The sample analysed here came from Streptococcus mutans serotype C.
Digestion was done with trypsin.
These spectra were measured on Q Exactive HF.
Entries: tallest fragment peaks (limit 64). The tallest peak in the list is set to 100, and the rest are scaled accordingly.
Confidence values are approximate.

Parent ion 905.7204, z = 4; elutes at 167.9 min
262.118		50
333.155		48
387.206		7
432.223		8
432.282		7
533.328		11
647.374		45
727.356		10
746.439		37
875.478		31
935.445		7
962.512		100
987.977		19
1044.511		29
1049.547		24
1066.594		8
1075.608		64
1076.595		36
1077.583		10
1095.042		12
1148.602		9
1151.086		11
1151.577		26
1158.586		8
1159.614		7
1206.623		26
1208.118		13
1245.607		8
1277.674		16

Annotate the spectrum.
b2: 262.118
b3: 333.155
b4: 432.223
y4: 432.282
y5: 533.328
y6: 647.374
y7: 746.439
y8: 875.478
y9: 962.512
b17^2: 987.977
b18^2: 1044.511
y10: 1075.608
b20^2: 1151.086
b10: 1158.586
y11: 1206.623
b11: 1245.607

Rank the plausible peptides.
FNAVIEFSHLSKEDLDEIVNLMLSEVNTTLAK
Reliability: very strong, 99%

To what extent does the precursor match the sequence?
Using the theoretical m/z of 905.7196, one obtains an error of +0.9 ppm.

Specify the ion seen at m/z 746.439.
m/z 746.439: y7, the last 7 residues (VNTTLAK), charge 1+.

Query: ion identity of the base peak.
At m/z 962.512 the ion is y9, which denotes the last 9 residues (SEVNTTLAK), charge 1+.

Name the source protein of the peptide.
Clp-like ATP-dependent protease, ATP-binding subunit (clp, Q8DUH3), residues 602 to 633.